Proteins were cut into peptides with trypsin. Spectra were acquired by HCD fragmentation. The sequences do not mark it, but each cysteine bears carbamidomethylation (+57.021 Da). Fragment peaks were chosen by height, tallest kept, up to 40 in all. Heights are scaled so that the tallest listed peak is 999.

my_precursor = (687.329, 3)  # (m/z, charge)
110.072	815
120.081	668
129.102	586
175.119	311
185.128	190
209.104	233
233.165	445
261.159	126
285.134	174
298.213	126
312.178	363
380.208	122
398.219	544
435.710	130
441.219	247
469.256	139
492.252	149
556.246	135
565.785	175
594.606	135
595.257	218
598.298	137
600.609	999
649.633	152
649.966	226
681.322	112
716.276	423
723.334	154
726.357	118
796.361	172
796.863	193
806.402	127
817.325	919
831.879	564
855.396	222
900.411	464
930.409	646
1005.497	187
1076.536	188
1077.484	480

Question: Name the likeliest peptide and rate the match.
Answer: LFHAEQEKFLTCDEHR (confident, 99%)

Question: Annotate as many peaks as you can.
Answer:
y14^3 600.609
y6 817.325
H immonium 110.072
F immonium 120.081
y7 930.409
y13^2 831.879
b3 398.219
y8 1077.484
y14^2 900.411
a2 233.165
y5 716.276
y2 312.178
y1 175.119
y3 441.219
internal-HA 209.104
y15^3 isotope 649.966
b7 855.396
y12^2 isotope 796.863
b9^2 565.785
internal-FH 285.134
y12^2 796.361
y11-NH3^2 723.334
y15^3 649.633
b8^2 492.252
b4 469.256
b5 598.298
y4 556.246
b2 261.159
b3-H2O 380.208
b6 726.357
precursor-H2O^3 681.322